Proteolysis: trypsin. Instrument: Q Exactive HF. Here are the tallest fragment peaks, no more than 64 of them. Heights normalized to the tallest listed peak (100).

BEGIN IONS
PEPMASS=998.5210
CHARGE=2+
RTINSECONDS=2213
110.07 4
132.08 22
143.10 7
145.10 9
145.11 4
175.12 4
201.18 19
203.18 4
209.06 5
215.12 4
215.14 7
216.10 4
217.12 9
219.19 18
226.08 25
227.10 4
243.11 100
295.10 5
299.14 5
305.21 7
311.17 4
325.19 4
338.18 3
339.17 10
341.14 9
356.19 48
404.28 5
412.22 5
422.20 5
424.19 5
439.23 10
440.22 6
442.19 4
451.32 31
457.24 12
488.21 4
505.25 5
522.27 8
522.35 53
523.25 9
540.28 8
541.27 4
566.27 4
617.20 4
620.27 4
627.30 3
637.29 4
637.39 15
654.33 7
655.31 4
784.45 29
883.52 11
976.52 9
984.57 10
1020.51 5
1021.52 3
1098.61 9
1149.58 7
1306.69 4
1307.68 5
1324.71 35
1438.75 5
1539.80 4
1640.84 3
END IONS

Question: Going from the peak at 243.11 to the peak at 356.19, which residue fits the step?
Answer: The gap amounts to 113.08; the matching residue is leucine or isoleucine (L/I) at residue mass 113.08.

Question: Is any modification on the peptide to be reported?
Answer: Yes, it carries an iTRAQ 8-plex tag on K15.

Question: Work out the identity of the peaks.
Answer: a2 = 215.12 | LT internal = 215.14 | TN internal = 216.10 | b2-NH3 = 226.08 | PE internal = 227.10 | b2 = 243.11 | intact tag = 305.21 | b3-H2O = 338.18 | b3-NH3 = 339.17 | NPE internal = 341.14 | b3 = 356.19 | b4-H2O = 439.23 | b4-NH3 = 440.22 | TNPE internal = 442.19 | y1 = 451.32 | b4 = 457.24 | y2 = 522.35 | b5-H2O = 540.28 | b5-NH3 = 541.27 | y3 = 637.39 | b6-H2O = 654.33 | b6-NH3 = 655.31 | y4 = 784.45 | y5 = 883.52 | y6 = 984.57 | y7 = 1098.61 | y9-H2O = 1306.69 | y9-NH3 = 1307.68 | y9 = 1324.71 | y10 = 1438.75 | y11 = 1539.80 | y12 = 1640.84

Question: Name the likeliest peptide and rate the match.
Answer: NQLTTNPENTVFDAK[iTRAQ8plex]
Probability correct: 99%

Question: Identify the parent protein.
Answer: Bip (C7M84_015661, A0A423SQ51), residues 97 to 111; the same sequence is also encoded elsewhere (other genes: 2).